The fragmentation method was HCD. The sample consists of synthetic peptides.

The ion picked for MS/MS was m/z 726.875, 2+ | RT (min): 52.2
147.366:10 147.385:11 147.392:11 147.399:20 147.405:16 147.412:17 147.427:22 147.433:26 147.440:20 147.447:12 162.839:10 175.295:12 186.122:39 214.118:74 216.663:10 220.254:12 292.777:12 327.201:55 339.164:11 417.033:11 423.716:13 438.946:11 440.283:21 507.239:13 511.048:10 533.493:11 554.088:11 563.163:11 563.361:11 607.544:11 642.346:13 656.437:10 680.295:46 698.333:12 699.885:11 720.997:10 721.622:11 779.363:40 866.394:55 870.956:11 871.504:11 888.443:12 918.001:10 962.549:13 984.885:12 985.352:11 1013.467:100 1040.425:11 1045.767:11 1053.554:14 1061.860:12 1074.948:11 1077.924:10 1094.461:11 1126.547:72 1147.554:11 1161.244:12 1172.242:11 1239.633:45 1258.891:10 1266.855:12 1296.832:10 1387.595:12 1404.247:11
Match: NVILFSVFDENR
Confidence in the match: 0.99
Runners-up: n/a
Modifications: none; Elemental formula: C66H101N17O20; Calculated monoisotopic mass: 1451.7409 Da; Share of listed intensity explained: 47%; Bonds covered: 6 of 11; Observed mass: 1451.735 Da; Order not fixed by the main ion series: N1-V2, F8-R12
What each peak is: 186.122 (a2) | 214.118 (b2) | 327.201 (b3) | 440.283 (b4) | 507.239 (y8^2) | 680.295 (y5) | 779.363 (y6) | 866.394 (y7) | 1013.467 (y8) | 1126.547 (y9) | 1147.554 (b10-17) | 1239.633 (y10)